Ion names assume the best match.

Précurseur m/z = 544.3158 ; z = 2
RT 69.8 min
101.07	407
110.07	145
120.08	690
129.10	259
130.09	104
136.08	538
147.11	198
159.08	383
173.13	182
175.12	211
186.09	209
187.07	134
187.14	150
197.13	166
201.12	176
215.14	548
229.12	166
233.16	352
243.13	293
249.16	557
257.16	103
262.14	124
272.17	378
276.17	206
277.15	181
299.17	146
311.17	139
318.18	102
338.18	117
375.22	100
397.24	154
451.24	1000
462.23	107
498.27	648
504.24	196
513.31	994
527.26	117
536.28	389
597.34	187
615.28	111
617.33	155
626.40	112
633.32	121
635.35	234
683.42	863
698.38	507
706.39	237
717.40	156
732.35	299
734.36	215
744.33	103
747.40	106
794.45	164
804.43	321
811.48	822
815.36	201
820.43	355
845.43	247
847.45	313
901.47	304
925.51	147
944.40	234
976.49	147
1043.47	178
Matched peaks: 101.07 (imm(Q)) | 136.08 (imm(Y)) | 175.12 (y1+) | 249.16 (a2+) | 257.16 (y5++) | 277.15 (b2+) | 299.17 (internal QGL) | 462.23 (b4+) | 513.31 (y5+) | 626.40 (y6+) | 683.42 (y7+) | 794.45 (y8-NH3+) | 811.48 (y8+)
Peptide call: LYQGLPVAAR [0.99]
Elemental formula: C50H82N14O13
Calculated mass: 1086.6186 Da
Error: -1.4 ppm
Backbone bonds with an ion: 5 of 9
Residues the ladder does not order: L1-Y2, P6-A9

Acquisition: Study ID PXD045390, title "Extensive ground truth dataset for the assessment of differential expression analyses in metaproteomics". Protein cleavage by trypsin. Fragmentation was carried out by HCD, with Orbitrap Exploris 480 as the instrument.